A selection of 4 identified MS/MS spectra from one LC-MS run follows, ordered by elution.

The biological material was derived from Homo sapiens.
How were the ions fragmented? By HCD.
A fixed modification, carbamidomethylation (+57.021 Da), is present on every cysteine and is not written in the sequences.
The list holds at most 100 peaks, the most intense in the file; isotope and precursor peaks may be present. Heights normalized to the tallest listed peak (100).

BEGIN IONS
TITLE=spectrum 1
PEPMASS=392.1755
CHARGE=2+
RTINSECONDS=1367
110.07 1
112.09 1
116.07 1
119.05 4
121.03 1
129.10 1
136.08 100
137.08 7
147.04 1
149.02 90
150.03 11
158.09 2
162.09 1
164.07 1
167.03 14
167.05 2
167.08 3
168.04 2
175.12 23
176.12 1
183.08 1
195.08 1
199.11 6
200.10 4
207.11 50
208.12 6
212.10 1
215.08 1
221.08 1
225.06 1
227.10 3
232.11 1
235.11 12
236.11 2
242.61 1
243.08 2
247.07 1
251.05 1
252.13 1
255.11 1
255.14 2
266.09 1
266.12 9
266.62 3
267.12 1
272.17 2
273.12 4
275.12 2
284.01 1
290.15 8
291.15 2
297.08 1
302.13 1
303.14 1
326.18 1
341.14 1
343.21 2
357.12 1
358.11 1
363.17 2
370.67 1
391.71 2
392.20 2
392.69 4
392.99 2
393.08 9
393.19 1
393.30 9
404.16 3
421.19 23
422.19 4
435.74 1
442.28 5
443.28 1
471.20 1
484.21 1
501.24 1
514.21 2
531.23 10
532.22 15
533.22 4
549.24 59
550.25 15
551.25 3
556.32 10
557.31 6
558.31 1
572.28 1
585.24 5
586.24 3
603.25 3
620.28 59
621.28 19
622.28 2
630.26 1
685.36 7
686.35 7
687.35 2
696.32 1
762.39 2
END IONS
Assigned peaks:
* 175.12 = y1+
* 290.15 = y2+
* 421.19 = y3+
* 549.24 = y4+
* 275.12 = y4++
* 620.28 = y5+
* 235.11 = b2+
* 363.17 = b3+
* 158.09 = y1-NH3+
* 273.12 = y2-NH3+
* 404.16 = y3-NH3+
* 531.23 = y4-H2O+
* 532.22 = y4-NH3+
* 266.12 = y4-H2O++
* 603.25 = y5-NH3+
* 302.13 = y5-NH3++
* 207.11 = a2+
* 200.10 = AQ internal
* 247.07 = MD internal
* 112.09 = immonium R-NH3
* 136.08 = immonium Y
* 137.08 = immonium Y isotope
* 176.12 = y1+ isotope
* 208.12 = a2+ isotope
* 236.11 = b2+ isotope
* 266.62 = y4-H2O++ isotope
* 291.15 = y2+ isotope
* 422.19 = y3+ isotope
* 533.22 = y4-NH3+ isotope
* 550.25 = y4+ isotope
* 621.28 = y5+ isotope
* 622.28 = y5+ 2nd isotope
What it could be:
- YAQMDR 99%
Neutral mass: 782.336 Da
Further peaks fit a co-eluting peptide: PENVAPR (2+), giving b2+ 227.10, y2+ 272.17, b3+ 341.14, y3+ 343.21, y4+ 442.28, y5+ 556.32, y6+ 685.36

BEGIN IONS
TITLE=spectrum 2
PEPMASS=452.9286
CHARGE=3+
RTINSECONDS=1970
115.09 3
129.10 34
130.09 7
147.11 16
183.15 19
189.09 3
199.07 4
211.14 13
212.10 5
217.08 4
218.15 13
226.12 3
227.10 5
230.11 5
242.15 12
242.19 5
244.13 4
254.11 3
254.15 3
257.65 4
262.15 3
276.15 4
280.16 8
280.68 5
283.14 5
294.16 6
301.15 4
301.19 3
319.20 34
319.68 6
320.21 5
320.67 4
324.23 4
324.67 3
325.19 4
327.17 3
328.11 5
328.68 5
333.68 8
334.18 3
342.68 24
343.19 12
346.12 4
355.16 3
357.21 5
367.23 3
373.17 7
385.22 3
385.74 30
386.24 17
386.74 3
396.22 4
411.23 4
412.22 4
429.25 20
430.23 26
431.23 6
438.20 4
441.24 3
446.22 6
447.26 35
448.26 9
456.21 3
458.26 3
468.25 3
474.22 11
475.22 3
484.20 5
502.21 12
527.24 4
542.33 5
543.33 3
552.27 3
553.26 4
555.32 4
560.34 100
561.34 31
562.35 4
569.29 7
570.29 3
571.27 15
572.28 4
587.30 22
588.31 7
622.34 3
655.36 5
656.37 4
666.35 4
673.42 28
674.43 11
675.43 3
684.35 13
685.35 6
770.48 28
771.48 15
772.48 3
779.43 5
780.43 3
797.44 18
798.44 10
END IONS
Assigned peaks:
* 147.11 = y1+
* 218.15 = y2+
* 319.20 = y3+
* 447.26 = y4+
* 560.34 = y5+
* 280.68 = y5++
* 673.42 = y6+
* 770.48 = y7+
* 385.74 = y7++
* 622.34 = y11++
* 242.19 = b2+
* 357.21 = b3+
* 458.26 = b4+
* 587.30 = b5+
* 294.16 = b5++
* 684.35 = b6+
* 342.68 = b6++
* 797.44 = b7+
* 129.10 = y1-H2O+
* 130.09 = y1-NH3+
* 301.19 = y3-H2O+
* 429.25 = y4-H2O+
* 430.23 = y4-NH3+
* 542.33 = y5-H2O+
* 569.29 = b5-H2O+
* 666.35 = b6-H2O+
* 333.68 = b6-H2O++
* 779.43 = b7-H2O+
* 183.15 = PL-CO internal
* 189.09 = DT-CO internal
* 199.07 = DT-H2O internal
* 211.14 = PL internal
* 212.10 = QT-H2O internal
* 217.08 = DT internal
* 227.10 = EP internal
* 230.11 = QT internal
* 242.15 = IQ internal
* 244.13 = KD internal
* 283.14 = QTA-H2O internal
* 301.15 = QTA internal
* 324.23 = PLI internal
* 328.11 = DTE-H2O internal
* 346.12 = DTE internal
* 474.22 = KDTE internal
* 334.18 = b6-H2O++ isotope
* 343.19 = b6++ isotope
* 386.24 = y7++ isotope
* 386.74 = y7++ 2nd isotope
* 431.23 = y4-NH3+ isotope
* 448.26 = y4+ isotope
* 475.22 = KDTE internal isotope
* 543.33 = y5-H2O+ isotope
* 561.34 = y5+ isotope
* 562.35 = y5+ 2nd isotope
* 570.29 = b5-H2O+ isotope
* 588.31 = b5+ isotope
* 674.43 = y6+ isotope
* 675.43 = y6+ 2nd isotope
* 685.35 = b6+ isotope
* 771.48 = y7+ isotope
* 772.48 = y7+ 2nd isotope
* 798.44 = b7+ isotope
What it could be:
- IKDTEPLIQTAK 99%
Neutral mass: 1355.764 Da

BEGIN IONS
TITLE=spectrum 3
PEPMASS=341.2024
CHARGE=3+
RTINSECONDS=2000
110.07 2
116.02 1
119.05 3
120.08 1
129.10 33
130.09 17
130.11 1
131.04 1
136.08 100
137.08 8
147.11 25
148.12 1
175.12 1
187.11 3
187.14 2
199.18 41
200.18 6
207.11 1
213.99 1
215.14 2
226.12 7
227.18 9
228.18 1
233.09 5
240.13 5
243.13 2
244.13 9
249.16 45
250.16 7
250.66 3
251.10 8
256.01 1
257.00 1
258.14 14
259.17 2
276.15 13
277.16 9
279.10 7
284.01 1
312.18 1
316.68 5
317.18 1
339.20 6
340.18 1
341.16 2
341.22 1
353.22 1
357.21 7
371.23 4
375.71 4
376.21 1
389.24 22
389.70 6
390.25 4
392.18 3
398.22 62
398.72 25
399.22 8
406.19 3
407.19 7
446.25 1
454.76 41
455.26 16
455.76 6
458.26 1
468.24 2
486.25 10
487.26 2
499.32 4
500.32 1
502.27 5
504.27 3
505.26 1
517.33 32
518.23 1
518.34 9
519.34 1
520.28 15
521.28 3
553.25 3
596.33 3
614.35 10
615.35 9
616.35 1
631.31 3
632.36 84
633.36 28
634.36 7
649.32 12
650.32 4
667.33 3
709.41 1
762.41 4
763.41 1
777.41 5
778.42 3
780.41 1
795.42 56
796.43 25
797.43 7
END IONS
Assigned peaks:
* 147.11 = y1+
* 276.15 = y2+
* 389.24 = y3+
* 517.33 = y4+
* 259.17 = y4++
* 632.36 = y5+
* 316.68 = y5++
* 795.42 = y6+
* 398.22 = y6++
* 454.76 = y7++
* 227.18 = b2+
* 129.10 = y1-H2O+
* 130.09 = y1-NH3+
* 258.14 = y2-H2O+
* 371.23 = y3-H2O+
* 499.32 = y4-H2O+
* 250.66 = y4-NH3++
* 614.35 = y5-H2O+
* 777.41 = y6-H2O+
* 389.70 = y6-NH3++
* 446.25 = y7-NH3++
* 615.35 = b5-H2O+
* 199.18 = a2+
* 215.14 = LE-CO internal
* 243.13 = LE internal
* 244.13 = DK internal
* 249.16 = LY-CO internal
* 251.10 = YD-CO internal
* 277.16 = LY internal
* 279.10 = YD internal
* 357.21 = DKL internal
* 392.18 = LYD internal
* 407.19 = YDK internal
* 486.25 = DKLE internal
* 520.28 = LYDK internal
* 136.08 = immonium Y
* 130.11 = y1-H2O+ isotope
* 137.08 = immonium Y isotope
* 148.12 = y1+ isotope
* 200.18 = a2+ isotope
* 228.18 = b2+ isotope
* 250.16 = LY-CO internal isotope
* 317.18 = y5++ isotope
* 390.25 = y3+ isotope
* 398.72 = y6++ isotope
* 399.22 = y6++ 2nd isotope
* 455.26 = y7++ isotope
* 455.76 = y7++ 2nd isotope
* 487.26 = DKLE internal isotope
* 518.34 = y4+ isotope
* 519.34 = y4+ 2nd isotope
* 521.28 = LYDK internal isotope
* 616.35 = b5-H2O+ isotope
* 633.36 = y5+ isotope
* 634.36 = y5+ 2nd isotope
* 778.42 = y6-H2O+ isotope
* 796.43 = y6+ isotope
* 797.43 = y6+ 2nd isotope
What it could be:
- ILYDKLEK 99%
Neutral mass: 1020.585 Da

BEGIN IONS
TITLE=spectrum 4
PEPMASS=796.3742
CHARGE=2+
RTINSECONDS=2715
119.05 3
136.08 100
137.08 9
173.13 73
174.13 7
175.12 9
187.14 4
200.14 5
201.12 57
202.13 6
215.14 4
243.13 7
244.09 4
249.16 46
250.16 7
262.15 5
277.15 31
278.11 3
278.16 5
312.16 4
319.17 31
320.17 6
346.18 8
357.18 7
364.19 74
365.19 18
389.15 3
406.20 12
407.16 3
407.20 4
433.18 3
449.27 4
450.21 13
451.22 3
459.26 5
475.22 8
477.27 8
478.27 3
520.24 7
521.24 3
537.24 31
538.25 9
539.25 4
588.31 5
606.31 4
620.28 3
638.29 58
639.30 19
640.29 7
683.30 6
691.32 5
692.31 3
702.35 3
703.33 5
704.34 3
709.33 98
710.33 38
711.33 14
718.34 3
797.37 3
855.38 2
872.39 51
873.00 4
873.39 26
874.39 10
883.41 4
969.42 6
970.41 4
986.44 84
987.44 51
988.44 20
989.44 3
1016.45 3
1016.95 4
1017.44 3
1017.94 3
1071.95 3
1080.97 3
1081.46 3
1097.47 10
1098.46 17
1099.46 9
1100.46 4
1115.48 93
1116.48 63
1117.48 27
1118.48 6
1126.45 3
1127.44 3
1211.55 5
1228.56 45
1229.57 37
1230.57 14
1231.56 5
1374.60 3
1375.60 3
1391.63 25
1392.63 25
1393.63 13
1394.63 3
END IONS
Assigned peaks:
* 175.12 = y1+
* 262.15 = y2+
* 319.17 = y3+
* 450.21 = y4+
* 537.24 = y5+
* 638.29 = y6+
* 709.33 = y7+
* 872.39 = y8+
* 986.44 = y9+
* 1115.48 = y10+
* 1228.56 = y11+
* 1391.63 = y12+
* 201.12 = b2+
* 364.19 = b3+
* 477.27 = b4+
* 606.31 = b5+
* 883.41 = b7+
* 433.18 = y4-NH3+
* 620.28 = y6-H2O+
* 691.32 = y7-H2O+
* 1097.47 = y10-H2O+
* 1098.46 = y10-NH3+
* 1211.55 = y11-NH3+
* 1374.60 = y12-NH3+
* 346.18 = b3-H2O+
* 459.26 = b4-H2O+
* 588.31 = b5-H2O+
* 702.35 = b6-H2O+
* 703.33 = b6-NH3+
* 173.13 = a2+
* 449.27 = a4+
* 215.14 = LE-CO internal
* 243.13 = LE internal
* 244.09 = EN internal
* 249.16 = IY-CO internal
* 277.15 = IY internal
* 278.11 = NY internal
* 357.18 = LEN internal
* 389.15 = ENY-H2O internal
* 406.20 = YLE internal
* 407.16 = ENY internal
* 520.24 = YLEN internal
* 136.08 = immonium Y
* 137.08 = immonium Y isotope
* 174.13 = a2+ isotope
* 202.13 = b2+ isotope
* 250.16 = IY-CO internal isotope
* 278.16 = IY internal isotope
* 320.17 = y3+ isotope
* 365.19 = b3+ isotope
* 407.20 = YLE internal isotope
* 451.22 = y4+ isotope
* 478.27 = b4+ isotope
* 521.24 = YLEN internal isotope
* 538.25 = y5+ isotope
* 539.25 = y5+ 2nd isotope
* 639.30 = y6+ isotope
* 640.29 = y6+ 2nd isotope
* 704.34 = b6-NH3+ isotope
* 710.33 = y7+ isotope
* 711.33 = y7+ 2nd isotope
* 873.39 = y8+ isotope
* 874.39 = y8+ 2nd isotope
* 987.44 = y9+ isotope
* 988.44 = y9+ 2nd isotope
* 989.44 = y9+ 3rd isotope
* 1099.46 = y10-NH3+ isotope
* 1100.46 = y10-NH3+ 2nd isotope
* 1116.48 = y10+ isotope
* 1117.48 = y10+ 2nd isotope
* 1118.48 = y10+ 3rd isotope
* 1229.57 = y11+ isotope
* 1230.57 = y11+ 2nd isotope
* 1375.60 = y12-NH3+ isotope
* 1392.63 = y12+ isotope
* 1393.63 = y12+ 2nd isotope
* 1394.63 = y12+ 3rd isotope
What it could be:
- SIYLENYATSMGSR 99%
Neutral mass: 1590.734 Da